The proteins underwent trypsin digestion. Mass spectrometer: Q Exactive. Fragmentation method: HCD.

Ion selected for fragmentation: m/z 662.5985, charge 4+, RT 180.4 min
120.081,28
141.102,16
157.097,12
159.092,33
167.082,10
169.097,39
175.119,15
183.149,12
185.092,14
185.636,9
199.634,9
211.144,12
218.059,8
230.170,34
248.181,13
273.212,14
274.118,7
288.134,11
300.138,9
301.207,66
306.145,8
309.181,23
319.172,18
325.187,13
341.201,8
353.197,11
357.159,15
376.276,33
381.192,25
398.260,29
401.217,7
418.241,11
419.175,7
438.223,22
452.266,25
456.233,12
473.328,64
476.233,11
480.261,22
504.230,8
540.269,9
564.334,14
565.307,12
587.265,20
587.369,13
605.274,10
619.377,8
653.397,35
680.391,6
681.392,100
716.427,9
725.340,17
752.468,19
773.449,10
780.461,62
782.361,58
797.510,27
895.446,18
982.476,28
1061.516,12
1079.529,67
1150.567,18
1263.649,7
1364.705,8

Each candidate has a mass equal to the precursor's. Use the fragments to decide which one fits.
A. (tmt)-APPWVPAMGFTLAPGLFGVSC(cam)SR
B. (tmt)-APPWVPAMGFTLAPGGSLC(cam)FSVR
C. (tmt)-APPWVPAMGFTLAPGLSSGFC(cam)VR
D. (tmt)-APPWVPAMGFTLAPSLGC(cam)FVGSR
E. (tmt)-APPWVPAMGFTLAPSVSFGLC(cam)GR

Choice D, (tmt)-APPWVPAMGFTLAPSLGC(cam)FVGSR.

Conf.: 99%
Fragment assignments: imm. F = 120.08 | int PA-CO = 141.10 | int VG = 157.10 | imm. W = 159.09 | int PS-H2O = 167.08 | int PA = 169.10 | y1 = 175.12 | int PS = 185.09 | int GC(cam) = 218.06 | intact tag = 230.17 | a1 = 273.21 | int GFT-H2O = 288.13 | int PAM = 300.14 | b1 = 301.21 | int GFT = 306.15 | y3 = 319.17 | int PAMG = 357.16 | int PPW = 381.19 | b2 = 398.26 | y4-NH3 = 401.22 | y4 = 418.24 | int PPWV = 480.26 | int PAMGF = 504.23 | y10 2+ = 540.27 | y5 = 565.31 | int PAMGFT = 605.27 | a4 = 653.40 | b4 = 681.39 | y6 = 725.34 | a5 = 752.47 | b5 = 780.46 | y7 = 782.36 | y8 = 895.45 | y9 = 982.48 | y10-H2O = 1061.52 | y10 = 1079.53 | y11 = 1150.57 | y12 = 1263.65 | y13 = 1364.71